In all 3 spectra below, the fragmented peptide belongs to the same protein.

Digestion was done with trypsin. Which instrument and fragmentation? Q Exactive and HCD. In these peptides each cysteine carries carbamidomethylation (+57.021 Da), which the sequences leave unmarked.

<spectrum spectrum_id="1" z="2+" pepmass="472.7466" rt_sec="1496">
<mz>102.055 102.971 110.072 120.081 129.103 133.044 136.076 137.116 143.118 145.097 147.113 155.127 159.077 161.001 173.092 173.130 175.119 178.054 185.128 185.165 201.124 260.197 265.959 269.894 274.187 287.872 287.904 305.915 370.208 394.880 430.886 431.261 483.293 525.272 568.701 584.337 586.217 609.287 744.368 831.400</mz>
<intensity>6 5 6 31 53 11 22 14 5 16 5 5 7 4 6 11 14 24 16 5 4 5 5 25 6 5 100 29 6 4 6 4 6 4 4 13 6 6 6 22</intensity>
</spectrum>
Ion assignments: y1 at 185.13; y3 at 370.21; y4 at 483.29; y5 at 584.34; y6 at 744.37; y7 at 831.40; b2 at 201.12; a2 at 173.13; immonium C(cam) at 133.04
Suggested sequence: ISCTIANR[+10.0083] (99%)

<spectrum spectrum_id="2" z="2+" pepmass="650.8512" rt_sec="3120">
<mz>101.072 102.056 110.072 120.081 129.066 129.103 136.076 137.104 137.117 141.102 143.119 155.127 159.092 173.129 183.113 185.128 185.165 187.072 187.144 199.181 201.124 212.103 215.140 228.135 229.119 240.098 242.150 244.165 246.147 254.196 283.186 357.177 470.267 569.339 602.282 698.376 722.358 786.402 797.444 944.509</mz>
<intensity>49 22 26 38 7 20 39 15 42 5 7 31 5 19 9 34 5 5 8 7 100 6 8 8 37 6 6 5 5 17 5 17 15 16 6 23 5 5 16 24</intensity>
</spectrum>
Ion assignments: y1 at 155.13; y2 at 254.20; y4 at 470.27; y5 at 569.34; y6 at 698.38; y7 at 797.44; y8 at 944.51; b2 at 229.12; b3 at 357.18; y1-H2O at 137.12; a2 at 201.12; internal LQ at 242.15; immonium Q at 101.07; immonium E at 102.06; immonium F at 120.08
Suggested sequence: DLQFVEVTDVK[+8.0142] (99%)

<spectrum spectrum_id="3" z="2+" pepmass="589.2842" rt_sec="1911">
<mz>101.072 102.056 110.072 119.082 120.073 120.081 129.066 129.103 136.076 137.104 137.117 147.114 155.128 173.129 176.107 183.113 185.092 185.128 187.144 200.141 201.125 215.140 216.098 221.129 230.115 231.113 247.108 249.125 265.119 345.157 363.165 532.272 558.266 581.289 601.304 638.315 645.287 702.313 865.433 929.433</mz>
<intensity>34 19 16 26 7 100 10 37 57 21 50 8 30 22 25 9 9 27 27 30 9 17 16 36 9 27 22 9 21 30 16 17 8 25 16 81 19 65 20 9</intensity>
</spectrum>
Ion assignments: y1 at 185.13; y5 at 645.29; y6 at 702.31; y8 at 929.43; b2 at 249.13; b3 at 363.17; y5-CH4SO at 581.29; y6-CH4SO at 638.32; b2-H2O at 231.11; b3-H2O at 345.16; a2 at 221.13; immonium F at 120.08
Suggested sequence: FTNIGPDTM[+15.9949]R[+10.0083] (99%)

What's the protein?
Fibronectin (FN1, P02751, Homo sapiens).